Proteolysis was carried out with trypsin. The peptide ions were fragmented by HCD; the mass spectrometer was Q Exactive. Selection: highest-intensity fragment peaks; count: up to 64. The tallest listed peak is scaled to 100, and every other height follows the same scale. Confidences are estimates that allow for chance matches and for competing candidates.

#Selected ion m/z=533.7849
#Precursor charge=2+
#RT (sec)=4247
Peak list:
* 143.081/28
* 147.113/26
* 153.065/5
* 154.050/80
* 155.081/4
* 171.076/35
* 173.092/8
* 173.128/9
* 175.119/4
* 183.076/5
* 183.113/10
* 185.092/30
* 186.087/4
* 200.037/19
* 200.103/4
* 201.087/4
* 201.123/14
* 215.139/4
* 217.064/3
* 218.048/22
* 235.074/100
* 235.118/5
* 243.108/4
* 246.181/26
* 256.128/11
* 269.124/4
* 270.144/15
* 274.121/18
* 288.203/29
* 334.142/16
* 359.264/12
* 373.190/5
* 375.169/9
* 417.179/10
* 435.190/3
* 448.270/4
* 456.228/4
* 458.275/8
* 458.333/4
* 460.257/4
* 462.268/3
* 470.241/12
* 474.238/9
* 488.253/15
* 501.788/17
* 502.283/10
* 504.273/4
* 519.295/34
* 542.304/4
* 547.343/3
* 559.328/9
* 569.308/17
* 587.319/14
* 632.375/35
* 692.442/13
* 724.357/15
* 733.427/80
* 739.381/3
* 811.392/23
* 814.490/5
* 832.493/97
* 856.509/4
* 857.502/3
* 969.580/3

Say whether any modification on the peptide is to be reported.
Yes, report oxidation on M2.

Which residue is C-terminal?
Lysine, K.

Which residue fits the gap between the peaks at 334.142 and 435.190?
The gap equals 101.048 and corresponds to threonine (T), which has a residue mass of 101.048.

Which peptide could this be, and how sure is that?
  SM(ox)VTLGCLVK (99%)

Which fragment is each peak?
* 235.07 = b2
* 832.49 = y8
* 733.43 = y7
* 632.38 = y6
* 171.08 = b2-CH4SO
* 519.30 = y5
* 147.11 = y1
* 246.18 = y2
* 274.12 = LGC internal
* 501.79 = precursor-CH4SO 2+
* 334.14 = b3
* 270.14 = b3-CH4SO
* 201.12 = VT internal
* 359.26 = y3
* 417.18 = b4-H2O
* 183.11 = VT-H2O internal
* 173.13 = VT-CO internal
* 375.17 = TLGC internal
* 814.49 = y8-H2O
* 373.19 = GCLV internal
* 215.14 = TL internal
* 435.19 = b4
* 217.06 = b2-H2O

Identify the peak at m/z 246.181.
The ion observed at m/z 246.181 is y2. It represents the last 2 residues (VK), charge 1+.

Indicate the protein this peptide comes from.
Ig gamma-2A chain C region (Igg-2a, P20760), residues 21 to 30 (shared; other genes: 4).